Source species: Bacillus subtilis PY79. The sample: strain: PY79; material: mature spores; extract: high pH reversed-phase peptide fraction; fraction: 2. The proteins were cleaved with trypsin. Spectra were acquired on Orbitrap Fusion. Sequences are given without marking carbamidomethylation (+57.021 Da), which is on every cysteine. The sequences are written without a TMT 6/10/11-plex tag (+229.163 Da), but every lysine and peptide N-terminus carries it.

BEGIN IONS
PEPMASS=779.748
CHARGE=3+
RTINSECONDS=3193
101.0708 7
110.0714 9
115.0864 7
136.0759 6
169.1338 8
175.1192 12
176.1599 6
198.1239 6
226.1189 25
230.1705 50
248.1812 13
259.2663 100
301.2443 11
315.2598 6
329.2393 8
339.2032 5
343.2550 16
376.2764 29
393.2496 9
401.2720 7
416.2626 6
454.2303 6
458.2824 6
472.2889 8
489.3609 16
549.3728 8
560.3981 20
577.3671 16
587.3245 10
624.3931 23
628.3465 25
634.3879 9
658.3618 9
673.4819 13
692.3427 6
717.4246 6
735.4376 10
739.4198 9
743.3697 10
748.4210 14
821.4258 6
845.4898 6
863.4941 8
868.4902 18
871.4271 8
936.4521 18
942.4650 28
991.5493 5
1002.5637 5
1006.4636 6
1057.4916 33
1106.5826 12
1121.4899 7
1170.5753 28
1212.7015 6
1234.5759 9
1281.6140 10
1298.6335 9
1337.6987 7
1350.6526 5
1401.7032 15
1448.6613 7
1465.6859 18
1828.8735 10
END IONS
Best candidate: LPHGTQQDEDDAQLALK (probable)
Modified residues: only the fixed ones | Formula: C95[13C]8H167N25[15N]2O34 | Calculated monoisotopic mass: 2336.2378 Da | Share of listed intensity explained: 33% | Cleavages seen: 14 of 16 | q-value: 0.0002 | Species: Bacillus subtilis | Measured neutral mass: 2336.222 Da | Order not fixed by the main ion series: P2-H3, E9-D10
Peak annotations: 101.0708 [imm Q] | 110.0714 [imm H] | 230.1705 [tag ion] | 315.2598 [a1] | 343.2550 [b1] | 376.2764 [y1] | 401.2720 [y5²⁺] | 489.3609 [y2] | 549.3728 [a3] | 560.3981 [y3] | 577.3671 [b3] | 634.3879 [b4] | 673.4819 [y4] | 717.4246 [b5-H2O] | 735.4376 [b5] | 845.4898 [b6-H2O] | 863.4941 [b6] | 991.5493 [b7] | 1106.5826 [b8] | 1350.6526 [b10] | 1448.6613 [b11-NH3] | 1465.6859 [b11]